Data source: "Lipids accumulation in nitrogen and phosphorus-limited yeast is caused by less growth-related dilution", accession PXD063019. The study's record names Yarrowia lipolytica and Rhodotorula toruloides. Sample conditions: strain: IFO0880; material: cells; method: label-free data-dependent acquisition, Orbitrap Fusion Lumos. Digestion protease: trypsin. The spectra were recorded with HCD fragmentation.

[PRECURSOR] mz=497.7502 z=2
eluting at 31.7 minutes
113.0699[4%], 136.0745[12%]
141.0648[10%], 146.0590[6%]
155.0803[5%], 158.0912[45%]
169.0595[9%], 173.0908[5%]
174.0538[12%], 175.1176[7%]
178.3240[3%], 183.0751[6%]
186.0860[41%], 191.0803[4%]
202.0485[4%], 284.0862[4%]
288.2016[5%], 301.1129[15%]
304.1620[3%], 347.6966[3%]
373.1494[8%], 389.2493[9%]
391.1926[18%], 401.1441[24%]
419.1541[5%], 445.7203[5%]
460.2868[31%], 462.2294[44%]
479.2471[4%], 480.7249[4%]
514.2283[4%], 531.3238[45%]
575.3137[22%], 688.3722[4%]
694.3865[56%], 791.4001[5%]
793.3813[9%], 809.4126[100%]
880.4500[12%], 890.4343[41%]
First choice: NADYAATLR
Est. probability: 0.99
Alternatives: none
Modifications: none
Theoretical neutral mass: 993.4880 Da
Precursor mass error: -2.1 ppm
Ion assignments: 136.0745: imm. Y, 155.0803: internal AT-H2O, 158.0912: a2, 169.0595: b2-NH3, 173.0908: internal AT, 175.1176: y1, 186.0860: b2, 284.0862: b3-NH3, 288.2016: y2, 301.1129: b3, 347.6966: y6²⁺, 389.2493: y3, 460.2868: y4, 531.3238: y5, 694.3865: y6, 791.4001: y7-H2O, 809.4126: y7, 880.4500: y8